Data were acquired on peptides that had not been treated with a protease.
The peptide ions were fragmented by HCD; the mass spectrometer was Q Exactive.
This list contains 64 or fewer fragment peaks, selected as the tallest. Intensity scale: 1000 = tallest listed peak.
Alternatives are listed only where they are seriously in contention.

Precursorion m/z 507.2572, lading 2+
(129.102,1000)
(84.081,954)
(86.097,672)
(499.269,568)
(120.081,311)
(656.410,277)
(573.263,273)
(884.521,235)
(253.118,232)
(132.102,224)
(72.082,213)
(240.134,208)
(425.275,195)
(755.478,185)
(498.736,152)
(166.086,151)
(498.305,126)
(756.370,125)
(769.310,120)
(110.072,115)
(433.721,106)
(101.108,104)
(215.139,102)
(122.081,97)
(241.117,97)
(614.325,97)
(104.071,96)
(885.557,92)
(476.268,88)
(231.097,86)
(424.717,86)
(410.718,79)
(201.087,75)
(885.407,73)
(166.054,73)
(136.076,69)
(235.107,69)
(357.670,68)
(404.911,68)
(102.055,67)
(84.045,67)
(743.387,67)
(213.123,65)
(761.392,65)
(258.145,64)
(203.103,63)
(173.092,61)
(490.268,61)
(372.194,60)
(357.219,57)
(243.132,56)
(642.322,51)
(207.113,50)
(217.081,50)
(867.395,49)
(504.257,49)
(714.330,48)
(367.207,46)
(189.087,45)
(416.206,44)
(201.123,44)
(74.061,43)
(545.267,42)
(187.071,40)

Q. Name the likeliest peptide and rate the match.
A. KENGGKFSF
Reliability: firm, 98%
Other possibilities: nothing close

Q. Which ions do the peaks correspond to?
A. [(84.045, "imm E-H2O"), (84.081, "imm K-NH3"), (101.108, "a1"), (102.055, "imm E"), (120.081, "imm F"), (166.086, "y1"), (235.107, "y2-H2O"), (240.134, "b2-H2O"), (241.117, "b2-NH3"), (253.118, "y2"), (258.145, "b2"), (416.206, "b8-NH3 2+"), (424.717, "b8 2+"), (498.736, "precursor-NH3 2+"), (614.325, "b6"), (642.322, "y6"), (743.387, "b7-H2O"), (756.370, "y7"), (761.392, "b7"), (867.395, "y8-H2O"), (885.407, "y8")]

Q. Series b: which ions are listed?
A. b2, b6, b7 and b8.

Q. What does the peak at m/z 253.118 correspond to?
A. Assignment for m/z 253.118: y2, i.e. the last 2 residues (SF), charge 1+.

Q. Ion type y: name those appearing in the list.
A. y1, y2, y6, y7 and y8.

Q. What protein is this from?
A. Protein mono-ADP-ribosyltransferase PARP4 (PARP4, Q9UKK3), residues 31 to 39.